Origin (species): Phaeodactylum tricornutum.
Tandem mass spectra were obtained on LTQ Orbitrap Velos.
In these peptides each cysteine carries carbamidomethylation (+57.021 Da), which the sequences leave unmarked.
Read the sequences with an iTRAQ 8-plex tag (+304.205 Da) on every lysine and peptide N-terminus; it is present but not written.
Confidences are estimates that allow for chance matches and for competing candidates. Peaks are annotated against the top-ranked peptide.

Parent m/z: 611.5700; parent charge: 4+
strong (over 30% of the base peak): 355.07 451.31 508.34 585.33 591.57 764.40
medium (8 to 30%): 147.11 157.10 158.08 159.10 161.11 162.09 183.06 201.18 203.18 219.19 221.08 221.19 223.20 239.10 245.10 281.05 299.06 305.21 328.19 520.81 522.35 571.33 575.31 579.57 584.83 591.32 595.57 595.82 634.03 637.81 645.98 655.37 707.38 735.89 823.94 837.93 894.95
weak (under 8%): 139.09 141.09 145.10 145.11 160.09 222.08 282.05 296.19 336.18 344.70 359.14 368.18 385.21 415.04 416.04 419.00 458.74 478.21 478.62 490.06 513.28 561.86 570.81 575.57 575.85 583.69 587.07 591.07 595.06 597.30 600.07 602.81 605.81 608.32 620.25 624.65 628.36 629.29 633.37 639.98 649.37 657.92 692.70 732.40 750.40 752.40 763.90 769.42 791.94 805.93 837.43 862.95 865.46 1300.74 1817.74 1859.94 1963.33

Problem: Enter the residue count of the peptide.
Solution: Residue count: 14.

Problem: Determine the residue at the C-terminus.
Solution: Lysine (K)

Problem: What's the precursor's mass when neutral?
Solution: Multiplying (m/z − 1.00728) by 4 gives a neutral mass of 2442.251 Da.

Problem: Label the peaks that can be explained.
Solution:
451.31  y1
508.34  y2
655.37  y3
328.19  y3^2
769.42  y4
385.21  y4^2
458.74  y5^2
637.81  y9^2
608.32  b3
520.81  b4^2
585.33  b5^2
707.38  b7^2
735.89  b8^2
764.40  b9^2
837.93  b10^2
894.95  b11^2
296.19  y3-CH4SO^2
752.40  y4-NH3
605.81  y9-CH4SO^2
629.29  y9-NH3^2
595.57  prec-CH4SO^4
359.14  PM(+15.99)GG internal
620.25  PM(+15.99)GGFN internal
595.82  prec-CH4SO^4 13C

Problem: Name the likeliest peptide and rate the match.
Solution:
1. STDKEPM(+15.99)GGFNM(+15.99)GK [strong, 85%]
2. STDKEP(+15.99)MGGFNM(+15.99)GK [very weak, 10%]
The fragments leave the site open.